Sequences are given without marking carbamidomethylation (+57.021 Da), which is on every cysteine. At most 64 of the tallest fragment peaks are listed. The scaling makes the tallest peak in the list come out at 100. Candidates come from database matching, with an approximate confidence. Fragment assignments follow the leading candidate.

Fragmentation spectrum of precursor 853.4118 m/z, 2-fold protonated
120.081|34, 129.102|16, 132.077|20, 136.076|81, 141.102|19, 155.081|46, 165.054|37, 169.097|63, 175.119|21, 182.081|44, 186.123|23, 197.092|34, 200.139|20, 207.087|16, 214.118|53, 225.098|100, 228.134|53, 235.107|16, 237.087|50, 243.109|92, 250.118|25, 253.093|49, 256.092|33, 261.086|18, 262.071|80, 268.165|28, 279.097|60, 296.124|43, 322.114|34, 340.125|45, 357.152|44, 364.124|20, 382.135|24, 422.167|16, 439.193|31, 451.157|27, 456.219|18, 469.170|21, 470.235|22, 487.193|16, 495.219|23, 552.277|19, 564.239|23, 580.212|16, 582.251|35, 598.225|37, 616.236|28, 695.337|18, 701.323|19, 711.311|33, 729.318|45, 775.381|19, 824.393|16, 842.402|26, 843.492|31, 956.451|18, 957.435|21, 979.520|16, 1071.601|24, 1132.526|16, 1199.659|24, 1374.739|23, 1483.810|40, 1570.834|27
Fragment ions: {"182.081": "y1", "296.124": "y2", "214.118": "b2", "456.219": "b4", "279.097": "y2-NH3", "197.092": "b2-NH3", "439.193": "b4-NH3", "552.277": "b5-NH3", "1132.526": "b10-H2O", "186.123": "a2", "322.114": "internal DHS-H2O", "340.125": "internal DHS", "357.152": "internal NQN", "364.124": "internal EDH-H2O", "382.135": "internal EDH", "469.170": "internal EDHS", "470.235": "internal NQNL", "487.193": "internal DHSF", "495.219": "internal LEDH", "120.081": "imm F", "136.076": "imm Y"}
Rank 1: VNQNLLEDHSFINY
ID confidence: 0.85
Chemical formula: C76H112N20O25
Calculated mass: 1704.8107 Da
Organism: Saccharomyces cerevisiae
Neutral mass: 1704.809 Da
Termini: one end was not made by the enzyme

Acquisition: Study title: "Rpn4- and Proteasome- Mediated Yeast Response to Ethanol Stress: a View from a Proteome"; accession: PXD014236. Source organism: Saccharomyces cerevisiae. The sample: medium: YPD. Cleavage enzyme: trypsin. Spectra from Q Exactive HF.